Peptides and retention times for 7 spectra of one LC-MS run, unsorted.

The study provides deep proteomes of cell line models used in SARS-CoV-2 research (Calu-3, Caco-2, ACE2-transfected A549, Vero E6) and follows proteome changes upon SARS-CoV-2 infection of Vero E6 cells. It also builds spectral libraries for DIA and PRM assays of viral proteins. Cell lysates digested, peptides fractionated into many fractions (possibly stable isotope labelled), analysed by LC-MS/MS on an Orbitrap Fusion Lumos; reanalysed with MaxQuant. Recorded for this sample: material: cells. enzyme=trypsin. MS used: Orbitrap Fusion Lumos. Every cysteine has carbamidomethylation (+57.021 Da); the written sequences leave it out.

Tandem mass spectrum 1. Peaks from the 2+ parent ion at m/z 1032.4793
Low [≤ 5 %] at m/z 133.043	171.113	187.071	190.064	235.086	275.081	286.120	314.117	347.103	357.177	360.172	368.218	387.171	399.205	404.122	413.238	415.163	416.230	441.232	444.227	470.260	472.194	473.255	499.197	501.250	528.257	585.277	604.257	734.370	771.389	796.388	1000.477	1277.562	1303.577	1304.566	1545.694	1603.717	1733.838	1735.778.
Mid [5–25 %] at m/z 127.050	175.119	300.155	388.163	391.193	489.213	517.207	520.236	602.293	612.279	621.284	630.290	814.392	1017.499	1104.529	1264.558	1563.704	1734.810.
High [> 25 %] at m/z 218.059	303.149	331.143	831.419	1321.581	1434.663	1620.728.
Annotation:
y1 +R	175.119
y3 +SE	391.193
y4 +E	520.236
y5 +T	621.284
y6 +L	734.370
y7 +P	831.419
y8 +W	1017.499
y9 +S	1104.529
y10 +C	1264.558
y11 +G	1321.581
y12 +I	1434.663
y13 +E	1563.704
y14 +G	1620.728
b2 +CG	218.059
b3 +I	331.143
b4 +I	444.227
b5 +G	501.250
b6 +E	630.290
y5-17	604.257
y7-17	814.392
y8-17	1000.477
y11-18	1303.577
y11-17	1304.566
y13-18	1545.694
b6-18	612.279
a1	133.043
a2	190.064
a3	303.149
a4	416.230
a5	473.255
a6	602.293
internal GI	171.113
internal GE	187.071
internal IGE	300.155
internal GEIG	357.177
internal IIGE	413.238
internal PLTE	441.232
Possible identities:
* CGIIGEIGCSWPLTESER [confident, 99%]
RT (min): 14.4

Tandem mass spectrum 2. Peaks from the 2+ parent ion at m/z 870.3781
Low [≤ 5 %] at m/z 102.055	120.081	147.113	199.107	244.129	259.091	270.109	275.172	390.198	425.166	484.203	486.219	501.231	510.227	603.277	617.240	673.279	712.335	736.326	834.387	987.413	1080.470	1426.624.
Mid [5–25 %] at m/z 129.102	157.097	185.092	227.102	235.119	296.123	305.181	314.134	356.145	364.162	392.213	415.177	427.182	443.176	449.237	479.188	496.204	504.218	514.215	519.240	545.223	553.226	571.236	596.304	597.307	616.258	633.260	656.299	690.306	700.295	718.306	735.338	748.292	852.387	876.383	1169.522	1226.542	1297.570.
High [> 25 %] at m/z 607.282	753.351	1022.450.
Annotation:
y2 +KQ	275.172
y3 +D	390.198
y4 +E	519.240
y5 +H	656.299
y6 +P	753.351
y9 +PGD	1022.450
y10 +F	1169.522
y11 +G	1226.542
y12 +A	1297.570
y13 +E	1426.624
b2 +SP	185.092
b3 +E	314.134
b4 +E	443.176
b5 +A	514.215
b6 +G	571.236
b7 +F	718.306
b10 +PGD	987.413
y4-18	501.231
y6-18	735.338
y6-17	736.326
b3-18	296.123
b4-18	425.166
b5-18	496.204
b6-18	553.226
b7-18	700.295
a2	157.097
a5	486.219
a7	690.306
internal PE-28	199.107
internal PE	227.102
internal PH	235.119
internal DK	244.129
internal EE	259.091
internal PGD	270.109
internal PEE	356.145
internal PHE	364.162
internal PEEA	427.182
internal DPHE	479.188
internal PEEAG	484.203
internal PGDPH	504.218
internal HEDK	510.227
internal PHEDK	607.282
internal PGDPHE	633.260
E immonium	102.055
F immonium	120.081
Possible identities:
* SPEEAGFPGDPHEDKQ [confident, 99%]
RT (min): 5.6

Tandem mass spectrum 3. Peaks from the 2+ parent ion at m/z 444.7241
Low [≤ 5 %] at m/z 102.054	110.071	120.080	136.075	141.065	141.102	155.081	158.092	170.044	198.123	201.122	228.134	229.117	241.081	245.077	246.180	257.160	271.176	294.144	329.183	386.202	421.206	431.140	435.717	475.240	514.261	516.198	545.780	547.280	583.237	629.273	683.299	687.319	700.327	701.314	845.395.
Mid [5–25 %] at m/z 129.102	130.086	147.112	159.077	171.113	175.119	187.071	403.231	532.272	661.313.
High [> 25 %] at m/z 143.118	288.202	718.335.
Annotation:
y1 +R	175.119
y2 +I	288.202
y3 +D	403.231
y4 +E	532.272
y5 +E	661.313
y6 +G	718.335
b2 +GL	171.113
b3 +G	228.134
y1-17	158.092
y2-17	271.176
y3-17	386.202
y4-18	514.261
y6-18	700.327
y6-17	701.314
b6-18	583.237
a2	143.118
precursor-18^2	435.717
internal GE-28	159.077
internal GE	187.071
internal DI-28	201.122
internal DI	229.117
internal ED	245.077
internal GEED	431.140
E immonium	102.054
Possible identities:
* GLGEEDIR [confident, 99%]
RT (min): 5.8

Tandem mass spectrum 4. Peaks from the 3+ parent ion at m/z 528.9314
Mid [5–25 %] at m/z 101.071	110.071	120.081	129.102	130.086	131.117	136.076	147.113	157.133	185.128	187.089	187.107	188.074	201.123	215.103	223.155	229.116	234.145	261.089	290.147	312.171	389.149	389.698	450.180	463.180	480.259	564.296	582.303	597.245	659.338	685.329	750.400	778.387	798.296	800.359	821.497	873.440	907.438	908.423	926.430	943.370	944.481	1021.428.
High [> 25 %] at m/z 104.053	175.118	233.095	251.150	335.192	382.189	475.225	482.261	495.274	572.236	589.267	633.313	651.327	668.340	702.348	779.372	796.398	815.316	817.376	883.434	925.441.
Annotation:
y1 +R	175.118
y2 +D	290.147
y4 +GQ	475.225
y5 +N	589.267
y6 +L	702.348
y7 +D	817.376
b2 +LH	251.150
b3 +M	382.189
b4 +L	495.274
b5 +S	582.303
b8 +SVD	883.434
y5-17	572.236
y6-17	685.329
y7-17	800.359
b5-18	564.296
b6-18	651.327
b7-18	750.400
a2	223.155
internal SV	187.107
internal LS	201.123
internal VD	215.103
internal DL	229.116
Q immonium	101.071
M immonium	104.053
H immonium	110.071
Possible identities:
* LHMLSSVDLNGQDR [confident, 99%]
Likely co-fragmented peptide: MEQWFTSK (2+), giving y1 147.113, y2 234.145, b2 261.089, y3 335.192, b3 389.149, y4 482.261, y5 668.340, y6 796.398, y7 925.441
RT (min): 8.7

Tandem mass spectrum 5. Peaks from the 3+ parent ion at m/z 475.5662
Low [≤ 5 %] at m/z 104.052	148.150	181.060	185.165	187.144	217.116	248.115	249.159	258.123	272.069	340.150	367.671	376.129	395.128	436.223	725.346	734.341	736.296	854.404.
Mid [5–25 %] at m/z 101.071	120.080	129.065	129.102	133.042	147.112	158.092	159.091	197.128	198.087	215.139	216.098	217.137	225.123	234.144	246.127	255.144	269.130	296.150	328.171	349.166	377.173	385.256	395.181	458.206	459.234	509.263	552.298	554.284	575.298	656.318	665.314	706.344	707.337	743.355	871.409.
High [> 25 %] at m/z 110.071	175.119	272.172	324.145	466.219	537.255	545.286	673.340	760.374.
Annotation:
y1 +R	175.119
y2 +P	272.172
y3 +L	385.256
y4 +C	545.286
y5 +Q	673.340
y6 +S	760.374
b2 +HW	324.145
b3 +A	395.181
b4 +A	466.219
b5 +A	537.255
b5^2	269.130
b6 +Q	665.314
y1-17	158.092
y2-17	255.144
y5-17	656.318
y6-17	743.355
y7-17	871.409
b3-18	377.173
b7-18	734.341
b7-18^2	367.671
a2	296.150
a5	509.263
internal QS-18	198.087
internal QS	216.098
internal WA	258.123
internal SQC	376.129
Q immonium	101.071
H immonium	110.071
C(cam) immonium	133.042
W immonium	159.091
Possible identities:
* HWAAAQSQCLPR [confident, 99%]
RT (min): 5.5

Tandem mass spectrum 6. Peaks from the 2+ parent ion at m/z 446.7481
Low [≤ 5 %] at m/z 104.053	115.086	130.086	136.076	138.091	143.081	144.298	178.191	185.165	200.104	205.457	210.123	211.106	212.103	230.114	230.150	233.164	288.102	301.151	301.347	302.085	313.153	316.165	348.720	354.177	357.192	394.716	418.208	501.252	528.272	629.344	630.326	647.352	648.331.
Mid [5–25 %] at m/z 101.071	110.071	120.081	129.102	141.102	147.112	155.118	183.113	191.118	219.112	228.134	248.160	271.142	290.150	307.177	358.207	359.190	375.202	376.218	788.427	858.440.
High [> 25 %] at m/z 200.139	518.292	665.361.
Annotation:
y1 +K	147.112
y2 +T	248.160
y3 +Q	376.218
y5 +AA	518.292
y6 +F	665.361
b2 +NL	228.134
b3 +F	375.202
y1-18	129.102
y1-17	130.086
y2-18	230.150
y3-18	358.207
y3-17	359.190
y6-18	647.352
y6-17	648.331
b2-18	210.123
b2-17	211.106
b3-18	357.192
a2	200.139
internal AA-28	115.086
internal AA	143.081
internal FA-28	191.118
internal AQ	200.104
internal QT-18	212.103
internal FA	219.112
internal QT	230.114
internal FAA	290.150
internal AQT	301.151
internal FAAQ	418.208
Q immonium	101.071
F immonium	120.081
Possible identities:
* NLFAAQTK [fairly confident, 95%]
RT (min): 6.3

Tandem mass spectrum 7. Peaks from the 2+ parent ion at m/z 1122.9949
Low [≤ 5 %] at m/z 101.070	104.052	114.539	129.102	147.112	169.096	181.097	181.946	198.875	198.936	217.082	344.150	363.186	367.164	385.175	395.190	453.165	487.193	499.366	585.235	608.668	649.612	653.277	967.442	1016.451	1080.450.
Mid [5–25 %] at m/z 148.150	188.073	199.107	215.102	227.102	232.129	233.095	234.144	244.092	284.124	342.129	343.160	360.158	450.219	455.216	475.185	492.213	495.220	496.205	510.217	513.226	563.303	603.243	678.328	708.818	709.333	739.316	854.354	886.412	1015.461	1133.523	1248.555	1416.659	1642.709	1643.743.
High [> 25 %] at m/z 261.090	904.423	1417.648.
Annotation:
y1 +K	147.112
y2 +S	234.144
y3 +E	363.186
y4 +S	450.219
y5 +I	563.303
y6 +D	678.328
y8 +PE	904.423
y10 +TQ	1133.523
y11 +D	1248.555
b2 +ME	261.090
b3 +V	360.158
b4 +D	475.185
b5 +Q	603.243
y1-18	129.102
y8-18	886.412
y9-17	1015.461
b5-18	585.235
a2	233.095
internal PA	169.096
internal PE-28	199.107
internal VD	215.102
internal DT	217.082
internal PE	227.102
internal DQ	244.092
internal PAD	284.124
internal PED	342.129
internal VDQ	343.160
internal PEPA	395.190
internal PEDI	455.216
internal PEPAD	510.217
internal PADTQ	513.226
Q immonium	101.070
M immonium	104.052
Possible identities:
* MEVDQPEPADTQPEDISESK [confident, 99%]
RT (min): 8.6